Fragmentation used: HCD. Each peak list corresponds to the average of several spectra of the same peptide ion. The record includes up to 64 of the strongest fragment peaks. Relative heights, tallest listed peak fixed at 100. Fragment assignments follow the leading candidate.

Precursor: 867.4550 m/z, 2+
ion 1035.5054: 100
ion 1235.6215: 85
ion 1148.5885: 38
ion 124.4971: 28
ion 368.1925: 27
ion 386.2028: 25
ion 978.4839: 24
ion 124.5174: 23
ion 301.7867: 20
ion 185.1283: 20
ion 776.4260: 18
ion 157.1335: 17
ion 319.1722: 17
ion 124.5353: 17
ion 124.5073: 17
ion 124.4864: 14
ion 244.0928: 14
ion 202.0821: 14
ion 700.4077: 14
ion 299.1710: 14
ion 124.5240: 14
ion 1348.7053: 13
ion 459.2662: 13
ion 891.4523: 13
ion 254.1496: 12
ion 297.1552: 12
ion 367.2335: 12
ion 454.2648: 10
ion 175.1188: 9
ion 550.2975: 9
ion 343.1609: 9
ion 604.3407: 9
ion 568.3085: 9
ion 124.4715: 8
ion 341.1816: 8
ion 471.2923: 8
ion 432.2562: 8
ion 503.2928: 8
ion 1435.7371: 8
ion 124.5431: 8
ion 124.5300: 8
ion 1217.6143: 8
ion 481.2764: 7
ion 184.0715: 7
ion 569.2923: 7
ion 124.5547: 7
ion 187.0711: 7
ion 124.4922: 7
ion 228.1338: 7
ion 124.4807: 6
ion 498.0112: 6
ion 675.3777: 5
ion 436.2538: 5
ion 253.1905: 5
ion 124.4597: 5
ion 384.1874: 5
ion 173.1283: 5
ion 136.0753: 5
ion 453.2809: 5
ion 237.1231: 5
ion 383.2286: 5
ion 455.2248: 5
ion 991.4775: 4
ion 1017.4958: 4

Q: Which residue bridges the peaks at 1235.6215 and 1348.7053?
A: The difference is 113.0838, which corresponds to leucine or isoleucine (L/I), residue mass 113.0841.

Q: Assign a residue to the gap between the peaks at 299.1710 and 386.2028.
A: gap=87.0318; residue=serine (S); residue mass=87.0320

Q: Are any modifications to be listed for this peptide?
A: No, none.

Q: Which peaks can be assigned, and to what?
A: a2 = 157.13 | y1 = 175.12 | internal NS-H2O = 184.07 | b2 = 185.13 | internal NS = 202.08 | internal LN = 228.13 | b3 = 299.17 | y3 = 319.17 | b4-H2O = 368.19 | b4 = 386.20 | y4 = 432.26 | b5-H2O = 481.28 | y5 = 503.29 | b6-H2O = 568.31 | b6-NH3 = 569.29 | y6 = 604.34 | y7 = 675.38 | y8 = 776.43 | y9 = 891.45 | y10 = 978.48 | y11-H2O = 1017.50 | y11 = 1035.51 | y12 = 1148.59 | y13-H2O = 1217.61 | y13 = 1235.62 | y14 = 1348.71 | y15 = 1435.74

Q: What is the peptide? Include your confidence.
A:
- ALNSLSLGSDTATALGSR: firm